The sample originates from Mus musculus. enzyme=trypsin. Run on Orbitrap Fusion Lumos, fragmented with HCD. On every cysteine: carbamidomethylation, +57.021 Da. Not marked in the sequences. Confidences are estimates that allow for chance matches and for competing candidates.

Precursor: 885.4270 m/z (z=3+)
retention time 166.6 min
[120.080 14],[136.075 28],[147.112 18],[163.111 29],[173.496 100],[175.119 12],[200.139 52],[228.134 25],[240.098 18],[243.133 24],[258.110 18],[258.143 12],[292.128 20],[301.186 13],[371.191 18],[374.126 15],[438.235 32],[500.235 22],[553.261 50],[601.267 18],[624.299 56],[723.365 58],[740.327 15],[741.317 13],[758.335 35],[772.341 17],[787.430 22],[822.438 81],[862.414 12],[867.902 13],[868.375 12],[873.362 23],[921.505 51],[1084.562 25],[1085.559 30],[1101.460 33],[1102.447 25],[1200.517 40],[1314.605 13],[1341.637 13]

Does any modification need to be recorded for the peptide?
Negative.

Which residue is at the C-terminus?
K = lysine.

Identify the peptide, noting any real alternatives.
SGNDPTSVDPMVLEQYVVVADYQK
Estimated confidence: almost certain

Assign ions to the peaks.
{"147.112": "y1", "438.235": "y3", "553.261": "y4", "624.299": "y5", "723.365": "y6", "822.438": "y7", "921.505": "y8", "1084.562": "y9", "374.126": "b4", "758.335": "b8", "873.362": "b9", "1101.460": "b11", "1200.517": "b12", "258.143": "y2-NH3", "740.327": "b8-H2O", "741.317": "b8-NH3", "240.098": "internal-EQ-H2O", "243.133": "internal-LE", "258.110": "internal-EQ", "292.128": "internal-QY", "371.191": "internal-LEQ", "500.235": "internal-PTSVD", "136.075": "Y immonium", "1085.559": "y9 isotope"}